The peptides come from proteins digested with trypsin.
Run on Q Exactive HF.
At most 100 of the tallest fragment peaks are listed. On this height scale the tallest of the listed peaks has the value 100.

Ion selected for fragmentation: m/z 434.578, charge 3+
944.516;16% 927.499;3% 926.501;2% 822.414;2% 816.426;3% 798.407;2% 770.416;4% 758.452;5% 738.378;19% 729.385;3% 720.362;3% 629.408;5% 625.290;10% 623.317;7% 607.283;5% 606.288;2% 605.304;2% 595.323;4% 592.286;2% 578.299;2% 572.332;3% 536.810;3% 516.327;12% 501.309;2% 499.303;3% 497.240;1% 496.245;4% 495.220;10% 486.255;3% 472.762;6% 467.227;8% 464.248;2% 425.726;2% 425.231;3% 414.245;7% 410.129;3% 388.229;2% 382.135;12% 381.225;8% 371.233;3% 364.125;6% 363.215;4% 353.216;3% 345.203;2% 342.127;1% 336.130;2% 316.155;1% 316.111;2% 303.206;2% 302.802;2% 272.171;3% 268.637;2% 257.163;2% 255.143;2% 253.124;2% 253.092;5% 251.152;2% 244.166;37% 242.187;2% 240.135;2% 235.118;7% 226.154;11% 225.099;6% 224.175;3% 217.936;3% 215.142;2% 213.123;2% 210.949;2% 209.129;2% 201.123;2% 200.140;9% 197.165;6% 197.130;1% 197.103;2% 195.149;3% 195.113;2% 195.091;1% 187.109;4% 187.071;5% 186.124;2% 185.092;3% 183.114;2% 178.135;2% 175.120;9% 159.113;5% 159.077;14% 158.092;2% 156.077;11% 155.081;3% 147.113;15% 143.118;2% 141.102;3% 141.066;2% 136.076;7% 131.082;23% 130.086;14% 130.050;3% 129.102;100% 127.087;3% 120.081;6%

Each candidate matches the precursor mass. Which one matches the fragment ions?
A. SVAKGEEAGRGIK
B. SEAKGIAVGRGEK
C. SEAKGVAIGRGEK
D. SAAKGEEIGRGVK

The peptide is SAAKGEEIGRGVK (D).

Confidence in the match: high
Fragment assignments: y1-H2O (129.102); a2 (131.082); y9 (944.516); y1 (147.113); b2 (159.077); y1-NH3 (130.086); y5 (516.327); y9^2+ (472.762); y6 (629.408); y7 (758.452); y5-NH3 (499.303); y10^2+ (536.810); y9-NH3 (927.499); y11^2+ (572.332); y9-NH3^2+ (464.248); y3 (303.206); y9-H2O (926.501); int. AKG (257.163); int. GEE (316.111); b2-H2O (141.066)